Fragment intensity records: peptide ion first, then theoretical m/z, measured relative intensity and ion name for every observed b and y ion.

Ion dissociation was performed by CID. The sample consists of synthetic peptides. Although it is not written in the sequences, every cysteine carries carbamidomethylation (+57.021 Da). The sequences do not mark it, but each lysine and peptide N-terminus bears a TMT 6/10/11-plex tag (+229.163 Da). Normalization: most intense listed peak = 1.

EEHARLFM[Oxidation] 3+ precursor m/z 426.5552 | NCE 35
[
166.053 0.23 y1
291.657 0.05 y4^2
313.122 1.00 y2
327.176 0.05 y5^2
348.679 0.14 b4^2
359.213 0.41 b1
395.705 0.23 y6^2
460.226 0.09 y7^2
483.272 0.41 b6^2
488.255 0.41 b2
556.806 0.86 b7^2
582.307 0.18 y4
625.314 0.05 b3
653.344 0.50 y5
]

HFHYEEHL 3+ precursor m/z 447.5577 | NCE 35
[
132.102 0.03 y1
257.652 0.03 b2^2
269.161 0.04 y2
326.182 0.20 b3^2
345.658 0.01 y5^2
367.229 0.14 b1
398.203 0.08 y3
407.714 0.08 b4^2
414.188 0.16 y6^2
472.235 0.08 b5^2
487.722 0.05 y7^2
514.298 0.17 b2
527.246 0.06 y4
536.756 0.37 b6^2
605.286 1.00 b7^2
651.356 0.04 b3
690.309 0.25 y5
827.368 0.01 y6
1072.505 0.03 b6
]

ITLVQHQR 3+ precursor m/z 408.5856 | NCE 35
[
175.119 0.10 y1
220.622 0.16 y3^2
284.651 0.03 y4^2
303.178 0.25 y2
334.185 0.12 y5^2
343.254 0.03 b1
390.727 0.15 y6^2
440.236 0.70 y3
441.251 0.26 y7^2
444.302 0.20 b2
461.290 0.15 b6^2
525.319 0.13 b7^2
557.386 1.00 b3
568.295 0.67 y4
656.454 0.39 b4
667.363 0.06 y5
784.513 0.15 b5
]

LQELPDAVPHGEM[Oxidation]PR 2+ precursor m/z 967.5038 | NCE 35
[
343.254 0.13 b1
471.313 0.07 b2
600.355 0.60 b3
713.440 0.67 b4
839.383 0.60 y7
925.519 1.00 b6
938.451 0.13 y8
996.556 0.20 b7
1009.488 0.73 y9
1095.625 0.80 b8
1221.568 0.60 y11
1329.736 0.07 b10
1334.652 0.20 y12
1463.695 0.07 y13
1515.800 0.13 b12
1591.753 0.13 y14
]

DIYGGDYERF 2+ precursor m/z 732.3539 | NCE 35
[
322.187 0.11 y2
345.197 0.23 b1
451.230 0.01 y3
458.281 0.13 b2
614.293 0.89 y4
621.345 0.16 b3
649.814 0.35 b9^2
678.366 0.07 b4
735.387 0.01 b5
786.342 0.03 y6
843.363 0.12 y7
850.414 1.00 b6
1006.427 0.19 y8
1013.478 0.10 b7
1119.510 0.18 y9
1142.520 0.20 b8
]

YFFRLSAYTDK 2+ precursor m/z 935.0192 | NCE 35
[
376.276 0.71 y1
393.234 0.05 b1
491.303 0.04 y2
540.302 0.06 b2
557.816 0.01 b7^2
592.350 0.06 y3
639.348 0.02 b8^2
665.372 0.02 y9^2
687.370 0.05 b3
689.871 0.03 b9^2
738.906 0.05 y10^2
747.385 0.66 b10^2
755.414 0.09 y4
826.451 0.14 y5
843.471 0.13 b4
913.483 0.53 y6
956.556 0.03 b5
1026.567 0.16 y7
1043.588 0.03 b6
1114.625 0.04 b7
1182.668 0.03 y8
1277.688 0.05 b8
1329.736 0.03 y9
1378.736 0.04 b9
1476.805 0.14 y10
1493.763 1.00 b10
]

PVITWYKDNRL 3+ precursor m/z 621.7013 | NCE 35
[
402.246 0.28 y3
426.291 0.03 b2
519.301 0.01 y6^2
539.375 0.07 b3
612.340 0.05 y7^2
640.423 0.03 b4
662.864 0.02 y8^2
673.915 0.04 b7^2
719.406 0.03 y9^2
731.429 1.00 b8^2
768.940 0.02 y10^2
788.450 0.03 b9^2
826.502 0.02 b5
866.501 0.02 b10^2
]

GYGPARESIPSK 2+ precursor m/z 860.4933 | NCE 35
[
287.192 0.04 b1
376.276 0.23 y1
445.263 0.02 y6^2
450.255 0.08 b2
463.308 0.07 y2
480.759 0.01 b7^2
507.276 0.07 b3
524.275 0.02 b8^2
560.361 1.00 y3
580.817 0.04 b9^2
607.359 0.06 y9^2
629.343 0.04 b10^2
635.869 0.07 y10^2
672.859 0.03 b11^2
673.445 0.11 y4
675.366 0.05 b5
717.401 0.07 y11^2
760.477 0.19 y5
831.467 0.21 b6
889.519 0.11 y6
960.510 0.13 b7
1045.620 0.04 y7
1047.542 0.11 b8
1116.657 0.04 y8
1160.626 0.48 b9
1213.710 0.07 y9
1257.679 0.01 b10
1270.732 0.10 y10
1344.711 0.08 b11
1433.795 0.02 y11
]

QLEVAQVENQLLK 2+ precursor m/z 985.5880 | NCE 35
[
358.229 0.31 b1
376.276 0.42 y1
471.313 0.29 b2
489.360 0.30 y2
600.355 1.00 b3
602.444 0.21 y3
685.914 0.02 y10^2
699.424 0.73 b4
730.502 0.15 y4
770.461 0.55 b5
844.545 0.47 y5
898.520 0.74 b6
973.588 0.35 y6
997.588 0.34 b7
1072.656 0.50 y7
1126.631 0.36 b8
1200.715 0.37 y8
1240.673 0.14 b9
1271.752 0.85 y9
1368.732 0.24 b10
1370.820 0.54 y10
1481.816 0.35 b11
1499.863 0.31 y11
1594.900 0.40 b12
1612.947 0.36 y12
]

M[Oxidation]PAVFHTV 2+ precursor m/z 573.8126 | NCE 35
[
219.134 0.02 y2
356.193 0.07 y3
377.206 0.04 b1
385.713 0.01 y7^2
464.749 0.65 b6^2
474.258 0.02 b2
503.261 0.05 y4
515.273 1.00 b7^2
545.295 0.03 b3
602.330 0.01 y5
644.364 0.19 b4
770.420 0.03 y7
791.432 0.37 b5
928.491 0.05 b6
]

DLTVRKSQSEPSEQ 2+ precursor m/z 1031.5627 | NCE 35
[
345.197 0.05 b1
458.281 0.02 b2
460.204 0.09 y4
559.329 0.03 b3
629.898 0.09 b7^2
658.397 0.03 b4
693.927 0.10 b8^2
702.868 0.03 y10^2
737.443 0.12 b9^2
752.402 0.01 y11^2
801.964 0.58 b10^2
802.926 0.29 y12^2
814.498 0.04 b5
850.491 0.23 b11^2
859.468 1.00 y13^2
894.007 0.10 b12^2
958.528 0.89 b13^2
1171.756 0.02 b6
1248.627 0.04 y9
1258.788 0.06 b7
1386.847 0.03 b8
1404.728 0.03 y10
1473.879 0.02 b9
1503.797 0.02 y11
1602.922 0.13 b10
1604.844 0.02 y12
1717.928 0.04 y13
]